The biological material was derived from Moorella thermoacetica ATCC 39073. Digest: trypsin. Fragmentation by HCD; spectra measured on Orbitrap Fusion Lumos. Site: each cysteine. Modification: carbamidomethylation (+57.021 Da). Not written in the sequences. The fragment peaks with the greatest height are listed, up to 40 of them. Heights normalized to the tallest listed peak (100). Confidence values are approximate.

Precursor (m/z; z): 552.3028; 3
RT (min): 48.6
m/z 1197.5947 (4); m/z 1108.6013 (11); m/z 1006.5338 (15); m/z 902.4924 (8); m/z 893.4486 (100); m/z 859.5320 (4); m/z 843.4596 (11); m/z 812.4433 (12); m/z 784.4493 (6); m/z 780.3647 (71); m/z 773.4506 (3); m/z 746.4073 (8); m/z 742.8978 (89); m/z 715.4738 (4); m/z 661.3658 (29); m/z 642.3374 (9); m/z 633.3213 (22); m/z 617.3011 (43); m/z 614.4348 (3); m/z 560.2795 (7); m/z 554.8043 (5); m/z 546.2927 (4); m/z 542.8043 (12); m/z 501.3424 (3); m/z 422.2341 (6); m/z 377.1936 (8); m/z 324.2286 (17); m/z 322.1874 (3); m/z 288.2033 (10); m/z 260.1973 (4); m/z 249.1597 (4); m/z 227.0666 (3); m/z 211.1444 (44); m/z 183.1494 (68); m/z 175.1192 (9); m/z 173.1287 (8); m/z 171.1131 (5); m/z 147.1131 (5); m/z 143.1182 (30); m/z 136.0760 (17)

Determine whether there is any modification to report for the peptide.
No, there is none to report.

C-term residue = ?
It is arginine (R).

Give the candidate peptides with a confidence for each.
- GLYGRPPAPISEEIR (high)

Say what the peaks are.
136.0760 [Imm-Y]; 143.1182 [a2]; 171.1131 [b2]; 175.1192 [y1]; 288.2033 [y2]; 377.1936 [internal-YGR]; 422.2341 [y7^2+]; 546.2927 [y4]; 554.8043 [y10^2+]; 633.3213 [y5]; 661.3658 [y12^2+]; 742.8978 [y13^2+]; 746.4073 [y6]; 784.4493 [a8]; 812.4433 [b8]; 843.4596 [y7]; 1108.6013 [y10]